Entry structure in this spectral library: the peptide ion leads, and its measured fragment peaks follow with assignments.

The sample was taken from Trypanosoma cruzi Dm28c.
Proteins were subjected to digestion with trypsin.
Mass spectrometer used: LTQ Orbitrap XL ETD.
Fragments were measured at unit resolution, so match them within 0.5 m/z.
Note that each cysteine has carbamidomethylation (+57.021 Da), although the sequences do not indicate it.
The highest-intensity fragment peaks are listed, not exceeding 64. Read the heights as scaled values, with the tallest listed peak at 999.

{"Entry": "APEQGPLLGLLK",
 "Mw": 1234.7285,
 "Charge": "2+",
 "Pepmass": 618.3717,
 "mz_array": [199.00, 226.99, 240.00, 260.12, 280.09, 298.10, 315.11, 355.05, 426.12, 430.26, 431.24, 453.23, 460.67, 479.23, 483.33, 487.26, 502.41, 507.22, 511.36, 516.60, 519.18, 525.97, 530.23, 531.31, 534.29, 543.37, 544.32, 552.60, 555.48, 556.31, 558.41, 561.32, 562.25, 572.28, 573.36, 574.38, 582.97, 583.92, 585.48, 587.07, 588.10, 590.28, 591.37, 656.41, 667.45, 726.23, 753.48, 754.44, 782.25, 804.63, 806.42, 810.46, 811.46, 863.45, 920.52, 921.50, 922.48, 938.50, 939.49, 976.50, 1050.62, 1067.59, 1068.58, 1089.63],
 "intensity_array": [31, 66, 34, 54, 42, 76, 33, 100, 114, 302, 82, 41, 31, 40, 50, 34, 54, 59, 34, 41, 31, 36, 31, 31, 51, 152, 42, 32, 45, 52, 34, 33, 34, 47, 107, 216, 999, 47, 36, 38, 40, 40, 63, 41, 37, 37, 350, 140, 78, 31, 57, 765, 326, 70, 34, 123, 68, 253, 119, 66, 51, 218, 131, 60],
 "ann": ["", "", "", "y2", "b3-H2O", "b3", "", "", "b4", "y4", "y4+i", "", "", "", "", "", "", "", "", "", "", "", "", "", "y10^2", "y5", "y5+i", "", "", "", "", "", "b6-H2O", "", "", "", "y11^2", "", "", "", "", "", "", "y6", "", "", "y7", "y7+i", "", "", "b8", "y8", "y8+i", "b9", "y9-H2O", "y9-NH3", "y9-NH3+i", "y9", "y9+i", "b10", "y10-NH3", "y10", "y10+i", "b11"]}
Confidence in the match: 99%

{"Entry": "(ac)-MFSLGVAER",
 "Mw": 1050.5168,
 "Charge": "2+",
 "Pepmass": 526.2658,
 "mz_array": [175.01, 304.10, 321.06, 330.07, 340.24, 357.23, 358.17, 375.14, 380.18, 385.14, 390.09, 391.23, 392.24, 408.10, 409.22, 421.37, 427.20, 430.71, 439.71, 453.22, 462.14, 463.16, 474.27, 475.18, 476.24, 479.52, 480.19, 481.20, 482.14, 483.17, 485.30, 486.34, 489.50, 490.20, 491.24, 492.60, 493.39, 495.88, 497.05, 498.26, 499.27, 501.77, 508.33, 531.24, 532.24, 575.35, 577.51, 578.22, 644.37, 669.86, 677.25, 678.34, 683.14, 695.34, 707.35, 708.43, 709.35, 713.54, 731.37, 748.30, 749.38, 774.38, 877.38, 878.47],
 "intensity_array": [47, 174, 106, 36, 22, 21, 26, 347, 20, 20, 944, 53, 27, 113, 19, 29, 26, 143, 503, 20, 23, 21, 220, 96, 21, 44, 66, 40, 44, 19, 19, 27, 39, 28, 46, 53, 40, 55, 37, 82, 33, 23, 19, 999, 81, 22, 23, 248, 152, 23, 275, 24, 31, 20, 23, 22, 35, 22, 181, 196, 25, 27, 44, 83],
 "ann": ["y1", "y2", "b2", "", "", "", "y3-NH3", "y3", "a3", "", "b3-H2O", "b3-H2O+i", "", "b3", "b3+i", "", "", "y8-H2O^2", "y8^2", "", "", "", "y4", "y4+i", "", "", "", "", "", "", "", "", "", "", "", "", "", "", "", "", "", "", "", "y5", "y5+i", "", "", "b5", "y6", "", "b6", "b6+i", "", "", "", "", "", "", "y7", "b7", "b7+i", "", "b8", "y8"]}
Confidence in the match: 99%

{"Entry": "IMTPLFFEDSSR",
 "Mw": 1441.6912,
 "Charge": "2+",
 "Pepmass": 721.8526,
 "mz_array": [245.14, 294.15, 346.18, 349.14, 425.35, 464.32, 534.37, 538.49, 549.40, 590.95, 591.93, 593.25, 599.97, 608.12, 609.27, 615.98, 646.33, 656.56, 661.53, 668.34, 671.47, 672.68, 675.54, 676.44, 677.34, 678.26, 685.42, 686.42, 687.49, 689.63, 690.59, 693.14, 694.53, 695.49, 740.32, 741.36, 788.09, 789.21, 789.87, 811.14, 812.79, 830.51, 831.43, 832.45, 833.55, 850.35, 874.87, 887.43, 888.40, 894.46, 898.52, 902.58, 903.58, 958.77, 984.79, 1000.42, 1001.53, 1002.54, 1003.52, 1097.51, 1098.51, 1116.60, 1198.56, 1199.58],
 "intensity_array": [53, 91, 127, 53, 41, 58, 41, 43, 425, 999, 69, 113, 588, 85, 47, 137, 40, 143, 85, 58, 40, 47, 46, 63, 61, 50, 159, 115, 41, 60, 46, 45, 61, 180, 245, 86, 53, 89, 39, 43, 87, 44, 40, 53, 45, 47, 48, 359, 167, 39, 43, 91, 64, 48, 39, 114, 65, 79, 67, 589, 271, 57, 262, 172],
 "ann": ["", "", "b3", "y3", "b4-H2O", "y4", "", "", "y9^2", "y10-H2O^2", "", "y5", "y10^2", "", "", "", "", "", "", "", "", "", "", "", "", "", "b6-H2O", "", "", "", "", "", "", "", "y6", "y6+i", "", "", "", "", "", "", "", "b7-H2O", "", "b7", "", "y7", "y7+i", "", "", "", "", "", "", "y8", "y8+i", "", "", "y9", "y9+i", "", "y10", "y10+i"]}
Confidence in the match: 99%